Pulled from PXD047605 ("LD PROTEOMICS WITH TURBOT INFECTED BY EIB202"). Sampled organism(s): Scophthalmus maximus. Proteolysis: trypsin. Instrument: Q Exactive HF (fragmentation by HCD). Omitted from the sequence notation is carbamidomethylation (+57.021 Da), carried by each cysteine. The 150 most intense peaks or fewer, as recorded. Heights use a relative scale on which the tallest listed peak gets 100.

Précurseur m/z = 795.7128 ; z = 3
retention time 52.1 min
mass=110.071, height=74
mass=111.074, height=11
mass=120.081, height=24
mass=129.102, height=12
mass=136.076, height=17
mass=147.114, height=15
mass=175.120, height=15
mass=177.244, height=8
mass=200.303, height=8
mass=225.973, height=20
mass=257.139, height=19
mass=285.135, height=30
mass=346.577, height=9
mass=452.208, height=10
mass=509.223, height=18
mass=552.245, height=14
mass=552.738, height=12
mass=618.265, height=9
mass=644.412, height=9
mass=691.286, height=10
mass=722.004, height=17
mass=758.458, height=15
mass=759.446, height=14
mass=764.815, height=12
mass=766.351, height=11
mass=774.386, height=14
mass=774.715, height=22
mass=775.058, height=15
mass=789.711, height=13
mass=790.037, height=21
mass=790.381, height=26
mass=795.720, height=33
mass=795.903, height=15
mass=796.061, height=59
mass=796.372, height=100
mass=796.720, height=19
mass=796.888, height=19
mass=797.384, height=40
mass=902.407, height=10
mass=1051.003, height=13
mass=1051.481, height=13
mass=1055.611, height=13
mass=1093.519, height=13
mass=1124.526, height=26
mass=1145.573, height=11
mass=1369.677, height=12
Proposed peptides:
1. HFADFFHN[Deamidated]SYGGM[Oxidation]VNSALVVR [leaning, 75%]
2. HFADFFHNSYGGM[Oxidation]VNSALVVR via the M+1 peak [doubtful, 10%]
3. anything else [doubtful, 15%]
Observed mass: 2384.117 Da
Ions assigned, assuming the first: 110.071: imm H, 111.074: imm H isotope, 120.081: imm F, 136.076: imm Y, 175.120: y(1), 257.139: a(2), 285.135: b(2), 509.223: b(8)++, 552.738: b(9)++, 618.265: b(5), 644.412: y(6), 691.286: b(12)++, 758.458: y(7), 764.815: b(13)++, 774.386: p-CH4SO+++, 774.715: p-CH4SO+++ isotope, 789.711: p-H2O+++, 902.407: b(7), 1051.003: y(19)++, 1124.526: y(20)++